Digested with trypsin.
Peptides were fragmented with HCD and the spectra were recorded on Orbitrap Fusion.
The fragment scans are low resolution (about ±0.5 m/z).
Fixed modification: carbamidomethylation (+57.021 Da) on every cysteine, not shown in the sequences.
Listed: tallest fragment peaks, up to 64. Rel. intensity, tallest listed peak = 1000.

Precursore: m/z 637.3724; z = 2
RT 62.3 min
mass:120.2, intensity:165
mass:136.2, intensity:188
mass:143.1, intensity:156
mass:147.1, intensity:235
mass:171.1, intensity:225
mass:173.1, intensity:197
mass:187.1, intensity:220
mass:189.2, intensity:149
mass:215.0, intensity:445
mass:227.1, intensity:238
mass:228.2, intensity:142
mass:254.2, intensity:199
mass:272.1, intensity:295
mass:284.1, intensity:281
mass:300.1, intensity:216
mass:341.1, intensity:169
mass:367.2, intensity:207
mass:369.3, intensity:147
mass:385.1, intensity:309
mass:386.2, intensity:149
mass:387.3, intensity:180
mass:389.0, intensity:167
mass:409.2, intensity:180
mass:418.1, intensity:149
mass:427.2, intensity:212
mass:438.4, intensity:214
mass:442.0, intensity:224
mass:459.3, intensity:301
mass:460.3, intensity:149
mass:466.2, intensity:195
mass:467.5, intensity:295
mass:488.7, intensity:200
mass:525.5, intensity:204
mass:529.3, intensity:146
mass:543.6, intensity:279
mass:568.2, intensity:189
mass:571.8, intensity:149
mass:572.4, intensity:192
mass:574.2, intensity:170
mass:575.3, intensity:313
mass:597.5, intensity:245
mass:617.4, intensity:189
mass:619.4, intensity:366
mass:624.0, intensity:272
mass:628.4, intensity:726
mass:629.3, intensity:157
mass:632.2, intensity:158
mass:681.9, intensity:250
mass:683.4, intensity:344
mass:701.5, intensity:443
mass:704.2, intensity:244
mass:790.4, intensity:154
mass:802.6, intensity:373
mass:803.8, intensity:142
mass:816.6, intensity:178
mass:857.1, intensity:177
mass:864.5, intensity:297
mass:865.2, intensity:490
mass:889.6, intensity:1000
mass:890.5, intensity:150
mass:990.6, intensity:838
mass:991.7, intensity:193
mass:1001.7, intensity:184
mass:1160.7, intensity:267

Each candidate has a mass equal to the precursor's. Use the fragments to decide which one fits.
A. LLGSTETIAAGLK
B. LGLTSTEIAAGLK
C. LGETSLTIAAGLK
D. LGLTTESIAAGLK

B
b and y ions with a match: 8 for A, 11 for B, 7 for C and 9 for D.

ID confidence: almost certain
Peak assignments:
143.1	a2
147.1	y1
171.1	b2
284.1	b3
367.2	b4-18
385.1	b4
459.3	y5
572.4	y6
628.4	precursor-18(2+)
701.5	y7
802.6	y8
803.8	y8 M+1
889.6	y9
890.5	y9 M+1
990.6	y10
991.7	y10 M+1
1160.7	y12